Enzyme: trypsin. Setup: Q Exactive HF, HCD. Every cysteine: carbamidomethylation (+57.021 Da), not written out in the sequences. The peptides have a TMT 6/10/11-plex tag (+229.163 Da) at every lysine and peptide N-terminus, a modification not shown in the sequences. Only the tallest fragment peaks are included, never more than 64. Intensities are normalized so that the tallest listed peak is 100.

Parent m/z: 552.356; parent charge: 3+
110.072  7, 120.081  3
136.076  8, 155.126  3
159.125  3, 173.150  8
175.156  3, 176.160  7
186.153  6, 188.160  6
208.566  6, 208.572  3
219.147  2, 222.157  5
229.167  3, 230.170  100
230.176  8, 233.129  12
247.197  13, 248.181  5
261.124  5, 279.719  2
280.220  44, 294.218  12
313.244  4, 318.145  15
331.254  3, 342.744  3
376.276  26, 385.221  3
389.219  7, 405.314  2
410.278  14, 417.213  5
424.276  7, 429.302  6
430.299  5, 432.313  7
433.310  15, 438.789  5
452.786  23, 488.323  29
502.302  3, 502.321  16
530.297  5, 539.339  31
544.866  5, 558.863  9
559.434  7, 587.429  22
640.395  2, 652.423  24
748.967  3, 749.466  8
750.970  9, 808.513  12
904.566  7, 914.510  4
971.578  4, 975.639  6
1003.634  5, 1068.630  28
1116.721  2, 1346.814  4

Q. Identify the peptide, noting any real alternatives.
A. {"KPYGVLYK": "99%"}

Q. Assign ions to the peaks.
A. imm Y 136.08; cleaved tag 230.17; b1++ 294.22; internal PYG 318.15; b2++ 342.74; y1 376.28; internal PYGV 417.21; b3++ 424.28; b4++ 452.79; b5++ 502.32; internal PYGVL 530.30; y2 539.34; b6++ 558.86; a1 559.43; b1 587.43; b7++ 640.40; y3 652.42; y5 808.51; b4 904.57; y6 971.58; a5 975.64; b5 1003.63; y7 1068.63; b6 1116.72

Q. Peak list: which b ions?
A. b1, b2, b3, b4, b5, b6 and b7.

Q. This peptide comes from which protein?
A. Ribosome production factor 2 homolog (RPF2, Q9H7B2), residues 57 to 64.